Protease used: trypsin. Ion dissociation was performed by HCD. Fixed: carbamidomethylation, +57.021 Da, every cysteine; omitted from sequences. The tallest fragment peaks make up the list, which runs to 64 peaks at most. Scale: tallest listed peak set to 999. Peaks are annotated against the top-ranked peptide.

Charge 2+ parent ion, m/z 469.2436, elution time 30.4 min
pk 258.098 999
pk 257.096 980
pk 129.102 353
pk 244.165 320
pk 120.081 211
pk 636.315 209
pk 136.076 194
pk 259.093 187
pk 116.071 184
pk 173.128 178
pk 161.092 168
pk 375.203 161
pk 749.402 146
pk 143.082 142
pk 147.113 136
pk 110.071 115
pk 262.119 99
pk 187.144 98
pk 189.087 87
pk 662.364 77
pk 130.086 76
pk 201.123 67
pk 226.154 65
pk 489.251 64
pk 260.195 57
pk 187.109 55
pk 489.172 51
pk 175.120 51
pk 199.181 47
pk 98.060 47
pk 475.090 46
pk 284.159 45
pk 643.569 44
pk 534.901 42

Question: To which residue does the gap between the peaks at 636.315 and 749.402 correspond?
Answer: The difference is 113.087, which corresponds to leucine or isoleucine (L/I), residue mass 113.084.

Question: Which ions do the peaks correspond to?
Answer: y1+ +K (147.113) | y2+ +P (244.165) | y3+ +M (375.203) | y4+ +N (489.251) | y5+ +F (636.315) | y6+ +I (749.402) | b2+ +ST (189.087) | y1-H2O+ (129.102) | y1-NH3+ (130.086) | y2-H2O+ (226.154) | b3-H2O+ (284.159) | a2+ (161.092) | imm F (120.081)

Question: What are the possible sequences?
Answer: STIFNMPK
Assignment confidence: firm
Next best: n/a

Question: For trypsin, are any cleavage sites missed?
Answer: It has none.

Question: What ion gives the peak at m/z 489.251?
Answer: The signal at m/z 489.251 is annotated y4+: the last 4 residues (NMPK), charge 1+.

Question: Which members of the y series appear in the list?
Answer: y1, y2, y3, y4, y5 and y6.